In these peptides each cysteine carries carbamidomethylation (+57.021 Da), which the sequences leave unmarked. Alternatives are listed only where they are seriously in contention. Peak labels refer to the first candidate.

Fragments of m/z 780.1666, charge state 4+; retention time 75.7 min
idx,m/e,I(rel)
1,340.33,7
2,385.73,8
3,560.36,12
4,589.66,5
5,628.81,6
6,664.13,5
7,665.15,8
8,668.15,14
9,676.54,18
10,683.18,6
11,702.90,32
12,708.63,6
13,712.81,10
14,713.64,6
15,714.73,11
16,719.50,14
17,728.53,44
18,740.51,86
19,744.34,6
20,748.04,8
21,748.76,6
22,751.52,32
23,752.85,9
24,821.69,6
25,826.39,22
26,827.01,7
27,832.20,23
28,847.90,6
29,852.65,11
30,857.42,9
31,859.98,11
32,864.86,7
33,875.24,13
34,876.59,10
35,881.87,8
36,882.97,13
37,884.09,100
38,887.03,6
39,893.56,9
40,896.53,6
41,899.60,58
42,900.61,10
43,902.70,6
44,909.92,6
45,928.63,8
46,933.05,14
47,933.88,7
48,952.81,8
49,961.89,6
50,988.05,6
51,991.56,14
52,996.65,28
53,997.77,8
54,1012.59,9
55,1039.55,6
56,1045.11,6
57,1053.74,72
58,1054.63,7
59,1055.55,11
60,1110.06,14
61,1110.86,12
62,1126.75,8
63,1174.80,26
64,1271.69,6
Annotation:
y7²⁺ 385.73
y5 560.36
y12²⁺ 676.54
b19³⁺ 702.90
b13²⁺ 728.53
b20³⁺ 740.51
b15²⁺ 826.39
y15²⁺ 832.20
b16²⁺ 884.09
y8 899.60
y8 M+1 900.61
a9 or b27³⁺ 991.56
b18²⁺ 996.65
y9 1012.59
b19²⁺ 1053.74
b20²⁺ 1110.06
y10 1126.75
b21²⁺ 1174.80
Likeliest peptide: IAVEHLDKISDSFPVDPQNIEPLIQTAK - 90%
Molecular formula: C140H225N35O45
Explained intensity: 59%
Backbone bonds with an ion: 8 of 27
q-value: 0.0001
Source protein: T-complex protein 1 subunit epsilon (CCT5, Q5F411)
Residues: 143-170
Taxon: Gallus gallus
Precursor neutral mass: 3116.637 Da
Order taken from the database: I1-F13, P14-V15, P17-Q18, P22-L23, I24-K28

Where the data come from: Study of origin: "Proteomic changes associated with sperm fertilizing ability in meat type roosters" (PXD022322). The sample derives from Gallus gallus. Sample conditions: material: spermatozoa. enzyme=trypsin. Which instrument? LTQ Orbitrap Velos. Fragment masses are of low resolution, good to about 0.5 m/z.